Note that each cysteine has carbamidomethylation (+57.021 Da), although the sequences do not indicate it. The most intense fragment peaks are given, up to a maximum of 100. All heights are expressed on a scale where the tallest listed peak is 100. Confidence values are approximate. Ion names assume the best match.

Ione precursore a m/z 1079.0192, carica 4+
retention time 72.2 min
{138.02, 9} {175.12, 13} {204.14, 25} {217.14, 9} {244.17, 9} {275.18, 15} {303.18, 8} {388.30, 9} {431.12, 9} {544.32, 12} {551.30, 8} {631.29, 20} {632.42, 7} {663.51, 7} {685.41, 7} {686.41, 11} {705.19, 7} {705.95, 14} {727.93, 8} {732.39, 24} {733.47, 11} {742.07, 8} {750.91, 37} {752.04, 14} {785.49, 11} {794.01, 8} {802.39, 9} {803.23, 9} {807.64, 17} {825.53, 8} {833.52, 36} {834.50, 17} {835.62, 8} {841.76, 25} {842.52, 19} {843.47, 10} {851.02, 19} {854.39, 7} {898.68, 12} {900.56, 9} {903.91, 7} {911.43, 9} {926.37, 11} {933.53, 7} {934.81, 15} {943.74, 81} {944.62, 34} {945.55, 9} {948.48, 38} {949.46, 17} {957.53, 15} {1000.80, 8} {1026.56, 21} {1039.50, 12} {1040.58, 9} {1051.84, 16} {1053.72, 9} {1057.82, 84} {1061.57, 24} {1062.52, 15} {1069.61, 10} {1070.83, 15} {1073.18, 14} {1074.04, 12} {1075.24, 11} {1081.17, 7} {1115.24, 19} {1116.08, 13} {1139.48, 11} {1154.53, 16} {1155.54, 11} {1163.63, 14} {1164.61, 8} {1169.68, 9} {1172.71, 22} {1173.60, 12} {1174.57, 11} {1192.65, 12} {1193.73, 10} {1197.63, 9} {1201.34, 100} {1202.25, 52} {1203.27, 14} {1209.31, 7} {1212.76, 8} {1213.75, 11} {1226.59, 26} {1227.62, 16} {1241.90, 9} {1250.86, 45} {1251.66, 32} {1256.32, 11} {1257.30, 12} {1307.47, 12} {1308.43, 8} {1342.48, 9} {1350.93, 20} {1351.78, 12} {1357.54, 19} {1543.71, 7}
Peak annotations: y1 = 175.12 | y2 = 303.18 | y3 = 431.12 | y4 = 544.32 | y5 = 631.29 | y6 = 732.39 | y7 = 833.52 | y8 = 948.48 | y9 = 1061.57 | y16++ = 943.74 | y18++ = 1057.82 | y19++ = 1115.24 | y20++ = 1172.71 | y21++ = 1201.34 | y22++ = 1250.86 | y23++ = 1307.47 | y24++ = 1350.93 | b8 = 926.37 | b9 = 1039.50 | b10 = 1154.53 | b12++ = 686.41 | b13++ = 750.91 | b14++ = 807.64 | b15++ = 851.02 | y5 iso1 = 632.42 | y6 iso1 = 733.47 | y7 iso1 = 834.50 | y8 iso1 = 949.46 | b9 iso1 = 1040.58 | y9 iso1 = 1062.52 | b10 iso1 = 1155.54
Suggested sequence: MSDEIVHNLDGCEISLVGDDLDPERESLLLDTTSLQQR
Confidence: very high
Runners-up: nothing close
Modifications: only the fixed ones
Chemical formula: C179H294N50O69S2
Precursor error: +0.0 ppm
Matched intensity: 47%
Cleavages seen: 22 of 37
Neutral mass: 4312.048 Da
Order taken from the database: M1-N8, G11-C12, L21-D22, P23-L29

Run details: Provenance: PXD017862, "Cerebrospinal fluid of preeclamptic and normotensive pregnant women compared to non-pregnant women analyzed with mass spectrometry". Sample source (organism): Homo sapiens. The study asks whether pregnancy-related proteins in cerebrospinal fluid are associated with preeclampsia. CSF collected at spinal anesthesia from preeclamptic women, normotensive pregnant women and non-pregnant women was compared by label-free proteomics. The sample: material: cerebrospinal fluid. Protease: trypsin. The instrument in this experiment was Orbitrap Fusion Lumos. Expect fragment mass errors of up to 0.5 m/z.